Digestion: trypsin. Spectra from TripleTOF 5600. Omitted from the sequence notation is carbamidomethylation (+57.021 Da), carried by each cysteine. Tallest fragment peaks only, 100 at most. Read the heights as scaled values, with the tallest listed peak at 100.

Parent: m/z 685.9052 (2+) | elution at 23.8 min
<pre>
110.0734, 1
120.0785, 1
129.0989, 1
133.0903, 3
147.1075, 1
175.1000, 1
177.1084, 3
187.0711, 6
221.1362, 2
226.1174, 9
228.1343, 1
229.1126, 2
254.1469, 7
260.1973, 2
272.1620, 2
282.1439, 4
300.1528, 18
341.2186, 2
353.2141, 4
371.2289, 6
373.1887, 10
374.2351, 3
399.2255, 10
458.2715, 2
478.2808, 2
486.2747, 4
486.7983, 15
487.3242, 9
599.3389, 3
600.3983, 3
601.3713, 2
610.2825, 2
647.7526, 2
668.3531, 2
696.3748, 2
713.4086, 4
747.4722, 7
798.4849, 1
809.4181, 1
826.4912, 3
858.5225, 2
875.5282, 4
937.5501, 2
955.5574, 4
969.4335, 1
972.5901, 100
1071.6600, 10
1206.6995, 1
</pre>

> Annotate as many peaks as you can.
y2 +LK at 260.1973, y3 +N at 374.2351, y4 +L at 487.3242, y5 +I at 600.3983, y6 +F at 747.4722, y7 +Q at 875.5282, y8 +P at 972.5901, y8²⁺ at 486.7983, y9 +V at 1071.6600, b2 +EG at 187.0711, b3 +I at 300.1528, b4 +V at 399.2255, y7-NH3 at 858.5225, y8-NH3 at 955.5574, y8-NH3²⁺ at 478.2808, b3-H2O at 282.1439, b11-H2O at 1206.6995, a3 at 272.1620, a4 at 371.2289, int PQ at 226.1174, int LN at 228.1343, int ILN at 341.2186, int PQF at 373.1887, int PQFI at 486.2747, Imm-F at 120.0785

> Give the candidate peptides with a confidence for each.
1. EGIVPQFILNLK (confidence 99%)

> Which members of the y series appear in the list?
y2, y3, y4, y5, y6, y7, y8 and y9.